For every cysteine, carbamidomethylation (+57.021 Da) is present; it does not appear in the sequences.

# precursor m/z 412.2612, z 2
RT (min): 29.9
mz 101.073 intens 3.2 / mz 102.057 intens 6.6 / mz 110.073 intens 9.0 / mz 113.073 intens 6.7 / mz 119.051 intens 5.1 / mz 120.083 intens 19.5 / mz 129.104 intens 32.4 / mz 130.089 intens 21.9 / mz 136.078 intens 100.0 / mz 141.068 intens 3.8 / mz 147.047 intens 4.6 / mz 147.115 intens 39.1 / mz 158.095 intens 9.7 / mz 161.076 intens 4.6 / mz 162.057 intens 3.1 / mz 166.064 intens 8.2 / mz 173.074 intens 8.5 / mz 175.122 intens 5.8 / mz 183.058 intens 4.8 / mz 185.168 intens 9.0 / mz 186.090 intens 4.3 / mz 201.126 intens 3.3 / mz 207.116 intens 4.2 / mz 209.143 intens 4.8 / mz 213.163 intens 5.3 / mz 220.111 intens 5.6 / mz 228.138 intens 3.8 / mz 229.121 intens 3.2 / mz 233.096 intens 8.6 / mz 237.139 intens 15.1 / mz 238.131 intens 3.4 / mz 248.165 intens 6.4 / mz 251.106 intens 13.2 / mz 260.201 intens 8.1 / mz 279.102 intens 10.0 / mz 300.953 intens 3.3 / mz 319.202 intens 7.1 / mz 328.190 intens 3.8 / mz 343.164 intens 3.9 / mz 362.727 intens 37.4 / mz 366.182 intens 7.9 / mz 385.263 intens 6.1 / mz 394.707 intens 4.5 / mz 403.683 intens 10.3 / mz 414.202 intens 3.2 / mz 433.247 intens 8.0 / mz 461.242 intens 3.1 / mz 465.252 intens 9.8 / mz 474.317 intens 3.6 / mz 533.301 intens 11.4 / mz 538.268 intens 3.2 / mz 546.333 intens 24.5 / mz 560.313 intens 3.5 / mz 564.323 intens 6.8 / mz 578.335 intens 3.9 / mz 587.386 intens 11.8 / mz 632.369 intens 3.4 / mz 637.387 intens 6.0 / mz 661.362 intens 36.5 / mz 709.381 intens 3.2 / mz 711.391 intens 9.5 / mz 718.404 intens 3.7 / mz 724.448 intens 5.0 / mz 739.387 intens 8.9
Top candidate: VHEVVLK
How sure: 99%
PTMs: none | Calculated monoisotopic mass: 822.4963 Da | Precursor mass error: +14.0 ppm | Bonds covered: 6 of 6 | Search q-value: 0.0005 | Observed mass: 822.508 Da | Cleavage: one end was not made by the enzyme | Order taken from the database: none
Annotation:
  147.115 y1
  260.201 y2
  587.386 y5
  724.448 y6
  362.727 y6^2+
  237.139 b2
  366.182 b3
  465.252 b4
  564.323 b5
  129.104 y1-18
  130.089 y1-17
  209.143 a2
  328.190 internal EVV
  102.057 immonium E
  110.073 immonium H

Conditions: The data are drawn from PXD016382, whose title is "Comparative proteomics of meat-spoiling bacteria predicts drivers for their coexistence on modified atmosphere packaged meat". Recorded for this sample: material: bacterial cells; medium: meat simulation medium; time: exponential growth phase. Peptides were generated by digestion with trypsin. Data were collected with HCD fragmentation on Q Exactive HF-X.